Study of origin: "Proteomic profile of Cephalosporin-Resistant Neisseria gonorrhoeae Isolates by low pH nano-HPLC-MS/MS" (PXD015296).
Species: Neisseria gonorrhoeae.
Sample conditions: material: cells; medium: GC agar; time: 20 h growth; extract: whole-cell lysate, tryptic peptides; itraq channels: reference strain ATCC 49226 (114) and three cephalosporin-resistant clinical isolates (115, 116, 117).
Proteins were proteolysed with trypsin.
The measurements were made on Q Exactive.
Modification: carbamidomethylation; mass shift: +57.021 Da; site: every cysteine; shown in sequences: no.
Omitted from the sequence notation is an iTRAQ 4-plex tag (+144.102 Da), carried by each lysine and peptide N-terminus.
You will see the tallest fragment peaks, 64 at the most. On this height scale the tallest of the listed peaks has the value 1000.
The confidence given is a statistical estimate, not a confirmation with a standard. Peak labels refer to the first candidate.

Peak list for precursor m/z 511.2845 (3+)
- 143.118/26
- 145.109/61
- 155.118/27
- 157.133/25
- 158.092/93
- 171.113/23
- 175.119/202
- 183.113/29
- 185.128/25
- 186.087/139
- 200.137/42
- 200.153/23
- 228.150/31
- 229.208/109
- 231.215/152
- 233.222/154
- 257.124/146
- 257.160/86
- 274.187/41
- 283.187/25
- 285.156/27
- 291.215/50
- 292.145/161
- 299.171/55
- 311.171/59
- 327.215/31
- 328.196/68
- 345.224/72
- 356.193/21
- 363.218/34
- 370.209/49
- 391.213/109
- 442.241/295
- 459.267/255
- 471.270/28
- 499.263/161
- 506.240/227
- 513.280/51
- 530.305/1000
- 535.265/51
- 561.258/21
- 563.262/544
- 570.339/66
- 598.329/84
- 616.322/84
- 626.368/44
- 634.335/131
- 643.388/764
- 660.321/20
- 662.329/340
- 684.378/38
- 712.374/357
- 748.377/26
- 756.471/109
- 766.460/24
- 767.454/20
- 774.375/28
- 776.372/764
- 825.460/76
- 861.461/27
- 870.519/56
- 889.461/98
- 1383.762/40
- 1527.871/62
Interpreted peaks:
175.12,y1 +R
274.19,y2 +V
345.22,y3 +A
459.27,y4 +N
530.31,y5 +A
643.39,y6 +L
756.47,y7 +I
870.52,y8 +N
292.15,b1 +M[Oxidation]
391.21,b2 +V
506.24,b3 +N[Deamidated]
563.26,b4 +G
662.33,b5 +V
776.37,b6 +N
889.46,b7 +I
158.09,y1-NH3
257.16,y2-NH3
327.22,y3-H2O
328.20,y3-NH3
442.24,y4-NH3
513.28,y5-NH3
626.37,y6-NH3
499.26,b4-CH4SO
598.33,b5-CH4SO
712.37,b6-CH4SO
825.46,b7-CH4SO
363.22,a2
535.27,a4
634.34,a5
748.38,a6
861.46,a7
143.12,int. AV-CO
157.13,int. LA-CO
171.11,int. AV
185.13,int. LA
186.09,int. AN
257.12,int. ANA
285.16,int. NAV
299.17,int. LAN
356.19,int. ANAV
370.21,int. LANA
145.11,whole tag
Shortlist:
* M[Oxidation]VN[Deamidated]GVNILANAVR | 0.99
Molecular formula: C62[13C]3H114N19[15N]O20S | Monoisotopic mass: 1530.8310 Da | Matched intensity: 86% | Stretches of unproven order: none